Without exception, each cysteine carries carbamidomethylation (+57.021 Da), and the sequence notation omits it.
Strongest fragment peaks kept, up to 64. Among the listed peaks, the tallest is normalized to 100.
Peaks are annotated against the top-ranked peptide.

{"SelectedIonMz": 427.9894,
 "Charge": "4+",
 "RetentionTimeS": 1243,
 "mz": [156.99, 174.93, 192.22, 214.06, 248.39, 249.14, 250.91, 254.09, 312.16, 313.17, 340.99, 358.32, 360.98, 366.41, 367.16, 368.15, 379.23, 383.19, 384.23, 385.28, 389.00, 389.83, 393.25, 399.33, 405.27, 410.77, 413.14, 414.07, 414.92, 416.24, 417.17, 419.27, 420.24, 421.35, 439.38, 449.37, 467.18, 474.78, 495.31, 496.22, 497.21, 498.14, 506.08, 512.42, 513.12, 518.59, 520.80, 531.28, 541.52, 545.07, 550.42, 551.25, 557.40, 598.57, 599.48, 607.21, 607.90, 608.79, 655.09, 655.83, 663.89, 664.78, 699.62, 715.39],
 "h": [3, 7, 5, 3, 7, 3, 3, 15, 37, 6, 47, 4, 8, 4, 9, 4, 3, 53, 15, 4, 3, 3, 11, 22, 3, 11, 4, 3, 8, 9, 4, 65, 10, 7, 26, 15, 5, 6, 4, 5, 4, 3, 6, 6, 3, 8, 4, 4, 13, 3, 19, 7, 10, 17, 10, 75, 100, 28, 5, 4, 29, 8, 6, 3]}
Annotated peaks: y2 at 312.16 | y3 at 383.19 | y4 at 496.22 | y9^2 at 557.40 | y10^2 at 607.90 | b2 at 254.09 | b3 at 367.16 | b4 at 495.31 | b9^2 at 550.42 | b10^2 at 607.21 | b11^2 at 663.89 | b9-H2O^2 at 541.52 | y3+i at 384.23
Interpretation: RPLQTSRPYNIAHR
Confidence: firm
Modified residues: none
Chemical formula: C74H121N27O20
Precursor mass error: +0.2 ppm
Bonds covered: 8 of 13

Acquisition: The sample was digested using trypsin. The spectra were recorded with CID fragmentation. The fragment scans are low resolution (about ±0.5 m/z).